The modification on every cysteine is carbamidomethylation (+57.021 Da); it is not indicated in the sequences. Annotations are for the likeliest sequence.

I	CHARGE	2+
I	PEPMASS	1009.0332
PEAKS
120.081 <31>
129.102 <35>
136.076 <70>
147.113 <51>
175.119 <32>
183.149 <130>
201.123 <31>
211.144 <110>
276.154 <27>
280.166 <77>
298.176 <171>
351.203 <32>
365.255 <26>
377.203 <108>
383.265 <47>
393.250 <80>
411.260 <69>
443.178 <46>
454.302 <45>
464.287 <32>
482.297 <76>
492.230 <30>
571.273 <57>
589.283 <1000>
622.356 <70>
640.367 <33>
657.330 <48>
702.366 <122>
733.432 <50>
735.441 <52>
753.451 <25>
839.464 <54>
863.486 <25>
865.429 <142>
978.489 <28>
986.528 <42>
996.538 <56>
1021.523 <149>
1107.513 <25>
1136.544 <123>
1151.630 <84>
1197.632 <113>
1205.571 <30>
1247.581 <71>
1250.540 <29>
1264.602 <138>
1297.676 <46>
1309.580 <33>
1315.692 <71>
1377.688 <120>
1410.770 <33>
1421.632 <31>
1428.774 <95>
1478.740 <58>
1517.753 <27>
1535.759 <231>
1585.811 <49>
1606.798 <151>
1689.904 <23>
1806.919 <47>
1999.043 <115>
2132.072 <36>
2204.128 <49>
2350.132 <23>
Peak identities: {"589.283": "y5", "1535.759": "y14", "298.176": "b3", "1606.798": "y15", "1021.523": "y9", "865.429": "y7", "1264.602": "y11", "183.149": "a2", "1136.544": "y10", "702.366": "y6", "1377.688": "y12", "211.144": "b2", "377.203": "y3", "1428.774": "b14", "393.250": "b4-H2O", "280.166": "b3-H2O", "482.297": "b5", "1247.581": "y11-NH3", "1315.692": "b13", "622.356": "b7-H2O", "136.076": "Y immonium", "411.260": "b4", "1478.740": "y13", "571.273": "y5-H2O", "996.538": "b10", "735.441": "b8-H2O", "147.113": "y1", "1806.919": "y17", "383.265": "a4", "443.178": "internal-PDTE", "1297.676": "b13-H2O", "454.302": "a5", "129.102": "y1-H2O", "1410.770": "b14-H2O", "640.367": "b7", "464.287": "b5-H2O", "201.123": "internal-LS", "492.230": "y4", "1517.753": "y14-H2O", "276.154": "y2", "753.451": "b8"}
Proposed peptide: PLSLAGTLQDGVYIPDTEK - good, 90%
Mods: none
Calculated monoisotopic mass: 2016.0415 Da
Backbone bonds with an ion: 16 of 18
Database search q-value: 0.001
Source protein: Chlorophyll a-b binding protein, chloroplastic (LOC104221518, A0A1U7W9G7)
Position in protein: 201-219
Observed mass: 2016.052 Da
Termini: one end was not made by the enzyme
Stretches of unproven order: P1-L2, G11-V12

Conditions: The analysed material came from Nicotiana benthamiana. Formaldehyde-fixed leaves; FANS then FAPS of CoilinA-GFP particles, ultracentrifugation; or TurboID biotin labelling with streptavidin enrichment. SDS-PAGE in-gel digestion, C18 StageTips; nanoLC-MS/MS on Exploris 480 (top20 HCD) or Q Exactive HF (top7). Sample details: material: leaf nuclear fractions and isolated Cajal bodies; extract: fluorescence-activated sorted nuclei and particles, crosslink reversed; method: label-free, Orbitrap Exploris 480, top20 HCD; pooled peak list. Digestion of the proteins employed trypsin. Fragment peaks have been charge-reduced to 1+ wherever their charge could be determined.